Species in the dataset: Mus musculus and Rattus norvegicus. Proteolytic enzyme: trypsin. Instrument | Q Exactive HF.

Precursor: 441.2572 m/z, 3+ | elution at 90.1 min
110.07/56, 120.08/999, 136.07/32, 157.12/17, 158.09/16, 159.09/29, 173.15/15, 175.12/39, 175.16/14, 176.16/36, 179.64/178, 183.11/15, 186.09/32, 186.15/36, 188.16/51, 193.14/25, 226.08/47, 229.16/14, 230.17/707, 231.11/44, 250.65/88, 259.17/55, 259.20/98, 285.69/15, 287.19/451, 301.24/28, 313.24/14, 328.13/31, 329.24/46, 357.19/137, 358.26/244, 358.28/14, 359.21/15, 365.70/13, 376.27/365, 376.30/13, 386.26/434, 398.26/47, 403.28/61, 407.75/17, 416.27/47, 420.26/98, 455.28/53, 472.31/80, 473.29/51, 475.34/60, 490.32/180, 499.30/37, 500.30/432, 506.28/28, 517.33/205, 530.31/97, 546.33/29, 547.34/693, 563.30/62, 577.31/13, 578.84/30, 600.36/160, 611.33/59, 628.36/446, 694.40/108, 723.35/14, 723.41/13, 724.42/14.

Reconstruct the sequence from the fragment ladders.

Charge 3+ and m/z 441.2572 put the neutral mass of the precursor at 1320.750 Da.

Starting from water plus a proton (19.018), the y series reads from the C-terminus:
y1 376.27: +357.25 = K(+229.16)
y2 490.32: +114.05 = N
y3 547.34: +57.02 = G
y4 694.40: +147.06 = F
From the last y ion up to MH+: 627.36 = an open gap

The b ions, taken from the N-terminus, build up from a proton (1.007):
b1 287.19: +286.18 = G with the terminal +229.16
b2 386.26: +99.07 = V
b3 500.30: +114.04 = N
b4 628.36: +128.06 = Q

The matching sequence is [TMT6plex]-GVNQFGNK[TMT6plex], which has a calculated mass of 1320.756 Da.

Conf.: 0.99
Annotation:
| m/z | ion |
|---|---|
| 120.08 | Imm-F |
| 230.17 | intact tag |
| 259.20 | a1 |
| 287.19 | b1 |
| 358.26 | a2 |
| 376.27 | y1 |
| 386.26 | b2 |
| 472.31 | a3 |
| 473.29 | y2-NH3 |
| 490.32 | y2 |
| 500.30 | b3 |
| 530.31 | y3-NH3 |
| 547.34 | y3 |
| 600.36 | a4 |
| 611.33 | b4-NH3 |
| 628.36 | b4 |
| 694.40 | y4 |